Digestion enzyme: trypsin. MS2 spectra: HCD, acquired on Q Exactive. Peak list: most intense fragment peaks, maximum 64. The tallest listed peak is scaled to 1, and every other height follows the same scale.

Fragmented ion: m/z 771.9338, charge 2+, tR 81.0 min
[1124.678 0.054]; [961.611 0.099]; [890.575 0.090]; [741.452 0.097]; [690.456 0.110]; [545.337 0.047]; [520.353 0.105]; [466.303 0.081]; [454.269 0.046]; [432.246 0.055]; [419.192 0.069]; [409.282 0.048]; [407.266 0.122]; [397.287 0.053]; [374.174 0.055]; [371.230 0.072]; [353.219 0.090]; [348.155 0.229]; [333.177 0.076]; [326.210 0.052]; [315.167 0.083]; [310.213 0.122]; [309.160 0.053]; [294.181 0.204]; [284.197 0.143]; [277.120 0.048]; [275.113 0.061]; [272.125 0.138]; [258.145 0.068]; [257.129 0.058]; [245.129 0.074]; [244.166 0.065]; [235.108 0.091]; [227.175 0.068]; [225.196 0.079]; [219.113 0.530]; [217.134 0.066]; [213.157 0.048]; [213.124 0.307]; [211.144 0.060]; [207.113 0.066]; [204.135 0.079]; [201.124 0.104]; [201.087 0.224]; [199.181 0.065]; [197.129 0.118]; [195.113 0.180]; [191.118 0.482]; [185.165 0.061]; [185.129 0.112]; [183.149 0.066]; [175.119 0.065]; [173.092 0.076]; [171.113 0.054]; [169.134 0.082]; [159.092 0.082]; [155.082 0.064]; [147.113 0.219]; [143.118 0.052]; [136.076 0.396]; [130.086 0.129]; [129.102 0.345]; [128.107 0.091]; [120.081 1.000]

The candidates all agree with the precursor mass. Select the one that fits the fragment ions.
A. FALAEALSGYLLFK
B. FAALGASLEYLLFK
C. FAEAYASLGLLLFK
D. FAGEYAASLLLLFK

C
Matches among the b and y ions: 5 for A, 5 for B, 11 for C and 5 for D.

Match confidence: 99%
What each peak is:
120.081,F immonium
129.102,y1-18
130.086,y1-17
136.076,Y immonium
143.118,int. LG-28
147.113,y1
171.113,int. LG
173.092,int. AE-28
191.118,a2
199.181,int. LL-28
201.087,int. AE
201.124,int. SL
207.113,int. AY-28
219.113,b2
227.175,int. LL
235.108,int. AY
258.145,int. SLG
272.125,int. AEA
284.197,int. LGL
294.181,y2
348.155,b3
371.230,int. SLGL
407.266,y3
419.192,b4
520.353,y4
690.456,y6
890.575,y8
961.611,y9
1124.678,y10